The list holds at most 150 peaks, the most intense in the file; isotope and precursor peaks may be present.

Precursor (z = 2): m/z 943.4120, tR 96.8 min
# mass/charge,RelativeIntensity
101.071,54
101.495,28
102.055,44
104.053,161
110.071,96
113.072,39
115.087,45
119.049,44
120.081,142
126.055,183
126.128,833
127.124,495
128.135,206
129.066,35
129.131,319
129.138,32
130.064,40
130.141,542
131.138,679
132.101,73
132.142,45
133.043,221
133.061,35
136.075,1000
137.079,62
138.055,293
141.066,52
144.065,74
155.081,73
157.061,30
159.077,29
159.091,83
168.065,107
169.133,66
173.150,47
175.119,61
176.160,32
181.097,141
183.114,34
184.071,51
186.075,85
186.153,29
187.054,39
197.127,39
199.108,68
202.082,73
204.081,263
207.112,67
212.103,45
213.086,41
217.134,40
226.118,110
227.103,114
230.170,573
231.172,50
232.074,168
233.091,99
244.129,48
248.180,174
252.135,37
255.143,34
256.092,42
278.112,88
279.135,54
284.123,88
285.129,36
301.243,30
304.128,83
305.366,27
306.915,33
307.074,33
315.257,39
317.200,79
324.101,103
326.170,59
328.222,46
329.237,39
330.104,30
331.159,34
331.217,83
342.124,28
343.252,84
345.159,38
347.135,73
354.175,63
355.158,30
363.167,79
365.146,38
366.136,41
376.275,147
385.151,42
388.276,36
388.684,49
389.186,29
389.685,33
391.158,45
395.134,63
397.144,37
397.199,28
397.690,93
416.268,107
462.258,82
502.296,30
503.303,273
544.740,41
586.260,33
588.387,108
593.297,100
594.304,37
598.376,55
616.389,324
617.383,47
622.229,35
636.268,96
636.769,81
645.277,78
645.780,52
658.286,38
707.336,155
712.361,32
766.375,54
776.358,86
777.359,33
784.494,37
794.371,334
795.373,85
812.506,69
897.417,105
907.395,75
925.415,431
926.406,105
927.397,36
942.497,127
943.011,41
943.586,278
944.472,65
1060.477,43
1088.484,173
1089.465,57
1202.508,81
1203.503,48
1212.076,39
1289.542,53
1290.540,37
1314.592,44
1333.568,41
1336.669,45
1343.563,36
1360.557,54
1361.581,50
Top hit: [TMT6plex]-TMMNSMYNSAYC[Carbamidomethyl]AL
Estimated confidence: 99%
Close rivals: n/a
Modified residues: a TMT 6/10/11-plex tag on the N-terminus and carbamidomethylation on C12
Formula: C76[13C]4H125N18[15N]O25S4
Monoisotopic mass: 1884.8081 Da
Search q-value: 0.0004
Source protein: Secretoglobin family 2A member 2 (F6RVI6)
Protein's organism: Equus caballus
Cleavage: one end was not made by the enzyme
Labelled peaks:
M immonium 104.053
reporter 126.128
reporter 127.124
reporter 128.135
reporter 129.131
reporter 129.138
reporter 130.141
reporter 131.138
y1+ 132.101
reporter M+1 132.142
C(cam) immonium 133.043
Y immonium 136.075
Y immonium M+1 137.079
tag ion 230.170
tag ion M+1 231.172
b1+ 331.217
y3-H2O+ 345.159
internal YNS-H2O 347.135
y3+ 363.167
internal YNS 365.146
internal AYC[Carbamidomethyl] 395.134
b2+ 462.258
b3+ 593.297
b3+ M+1 594.304
b4+ 707.336
a5+ 766.375
b5-H2O+ 776.358
b5-H2O+ M+1 777.359
b5+ 794.371
b5+ M+1 795.373
a6+ 897.417
b6-H2O+ 907.395
b6+ 925.415
a7+ 1060.477
b7+ 1088.484
b8+ 1202.508
b8+ M+1 1203.503
b9+ 1289.542
b9+ M+1 1290.540
b10-NH3+ 1343.563

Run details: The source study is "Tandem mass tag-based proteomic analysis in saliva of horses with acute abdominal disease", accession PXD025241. The sample was prepared from Equus caballus. Peptides were generated by digestion with trypsin. Instrument | Q Exactive Plus.